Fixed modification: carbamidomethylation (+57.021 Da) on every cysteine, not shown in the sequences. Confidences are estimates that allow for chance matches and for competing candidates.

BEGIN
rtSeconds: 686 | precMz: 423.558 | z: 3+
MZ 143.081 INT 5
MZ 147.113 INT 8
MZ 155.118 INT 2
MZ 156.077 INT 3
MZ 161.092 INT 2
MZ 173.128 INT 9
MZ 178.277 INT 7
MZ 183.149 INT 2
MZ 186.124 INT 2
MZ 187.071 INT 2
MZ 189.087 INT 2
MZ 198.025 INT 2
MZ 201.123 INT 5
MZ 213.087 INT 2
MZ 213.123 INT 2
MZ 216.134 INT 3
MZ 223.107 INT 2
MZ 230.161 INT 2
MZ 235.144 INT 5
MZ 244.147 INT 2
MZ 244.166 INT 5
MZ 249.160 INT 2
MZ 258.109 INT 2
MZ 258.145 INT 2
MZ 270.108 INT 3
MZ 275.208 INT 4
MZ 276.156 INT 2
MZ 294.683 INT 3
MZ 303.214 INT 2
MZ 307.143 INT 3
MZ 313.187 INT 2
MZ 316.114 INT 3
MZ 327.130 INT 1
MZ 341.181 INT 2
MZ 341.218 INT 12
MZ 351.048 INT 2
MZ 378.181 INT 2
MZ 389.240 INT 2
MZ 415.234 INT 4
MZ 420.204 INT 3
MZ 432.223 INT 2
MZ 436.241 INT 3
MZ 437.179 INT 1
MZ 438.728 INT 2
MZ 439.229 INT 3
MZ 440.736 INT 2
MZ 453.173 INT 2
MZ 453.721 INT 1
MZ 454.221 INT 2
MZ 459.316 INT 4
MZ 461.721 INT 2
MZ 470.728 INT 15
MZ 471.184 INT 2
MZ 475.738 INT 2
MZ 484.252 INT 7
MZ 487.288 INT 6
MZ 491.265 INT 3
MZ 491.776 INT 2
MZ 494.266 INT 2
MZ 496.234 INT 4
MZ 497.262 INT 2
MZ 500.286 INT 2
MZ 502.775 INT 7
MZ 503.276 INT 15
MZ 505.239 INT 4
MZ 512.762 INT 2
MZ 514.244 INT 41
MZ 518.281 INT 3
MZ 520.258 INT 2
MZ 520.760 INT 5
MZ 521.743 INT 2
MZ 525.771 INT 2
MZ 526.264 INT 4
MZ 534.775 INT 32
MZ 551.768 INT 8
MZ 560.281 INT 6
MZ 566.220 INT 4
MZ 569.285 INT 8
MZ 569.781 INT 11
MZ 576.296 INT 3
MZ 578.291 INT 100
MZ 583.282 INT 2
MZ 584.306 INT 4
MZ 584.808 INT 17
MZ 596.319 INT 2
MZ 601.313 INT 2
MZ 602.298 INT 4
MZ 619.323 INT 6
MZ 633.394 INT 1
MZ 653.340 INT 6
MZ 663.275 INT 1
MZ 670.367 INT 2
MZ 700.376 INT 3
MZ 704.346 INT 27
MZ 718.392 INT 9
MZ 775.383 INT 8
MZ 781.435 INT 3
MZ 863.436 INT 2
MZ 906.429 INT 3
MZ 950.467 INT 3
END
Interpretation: ISTSYEERRK (confident, 99%)
Mods: none; Formula: C53H89N17O19; Theoretical neutral mass: 1267.6521 Da; Intensity explained: 38%; Bond coverage: 8 of 9; Neutral mass: 1267.652 Da
Identified fragments: 147.113 y1; 173.128 a2; 201.123 b2; 230.161 y3++; 294.683 y4++; 303.214 y2; 432.223 y6-NH3++; 440.736 y6++; 459.316 y3; 475.738 y7-NH3++; 484.252 y7++; 525.771 y8-H2O++; 526.264 y8-NH3++; 534.775 y8++; 569.285 y9-H2O++; 569.781 y9-NH3++; 578.291 y9++; 700.376 y5-NH3; 863.436 y6-NH3; 950.467 y7-NH3
Further peaks fit a co-eluting peptide: AAGEELEK [z=2] - 143.081 b2; 276.156 y2; 389.240 y3; 518.281 y4; 704.346 y6; 775.383 y7

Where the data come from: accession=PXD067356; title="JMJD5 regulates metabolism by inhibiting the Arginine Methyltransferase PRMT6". The study's record names Homo sapiens and Mus musculus. The sample: genotype: JMJD5 catalytically dead mutant. Proteolysis: trypsin. The instrument in this experiment was Orbitrap Fusion Lumos; ions were fragmented by HCD.